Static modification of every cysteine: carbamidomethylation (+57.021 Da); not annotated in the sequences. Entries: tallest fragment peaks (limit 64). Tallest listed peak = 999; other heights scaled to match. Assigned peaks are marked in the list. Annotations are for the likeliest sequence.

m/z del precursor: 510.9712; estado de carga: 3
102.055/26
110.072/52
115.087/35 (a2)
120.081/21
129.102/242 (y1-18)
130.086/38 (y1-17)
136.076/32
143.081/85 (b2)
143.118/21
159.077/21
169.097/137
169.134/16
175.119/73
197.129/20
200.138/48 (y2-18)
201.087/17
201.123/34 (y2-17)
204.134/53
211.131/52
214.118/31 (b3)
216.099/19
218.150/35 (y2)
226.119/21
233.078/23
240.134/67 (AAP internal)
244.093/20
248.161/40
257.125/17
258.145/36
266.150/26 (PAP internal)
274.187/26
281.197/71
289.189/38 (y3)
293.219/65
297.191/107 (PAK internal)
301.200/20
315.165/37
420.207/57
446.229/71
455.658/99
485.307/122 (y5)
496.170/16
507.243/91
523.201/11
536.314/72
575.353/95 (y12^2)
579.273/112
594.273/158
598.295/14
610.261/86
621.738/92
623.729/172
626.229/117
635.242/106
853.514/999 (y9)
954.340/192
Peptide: AAAPAPAKPVATPVAAK [90%]
Mods: none
Theoretical neutral mass: 1529.8930 Da
Mass error: -0.8 ppm
Share of listed intensity explained: 45%
Protein match: Nephrocystin 3-like N-terminal domain-containing protein (CHLRE_10g465650v5, A0A2K3DC79)
Protein's organism: Chlamydomonas reinhardtii
Precursor neutral mass: 1529.892 Da
Order taken from the database: P4-A5, P6-K8, P9-T12, P13-V14, A16-K17

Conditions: The sample material stems from Chlamydomonas reinhardtii. The study examines how UV-B exposure changes the proteome of the green alga Chlamydomonas reinhardtii, with attention to photoprotection and light-harvesting complex proteins. Cells were exposed to UV-B or kept under a UV-B-blocking filter, both under dim white light, for 16 h, in three biological replicates each. The proteins had been digested by trypsin. The instrument used was Q Exactive HF.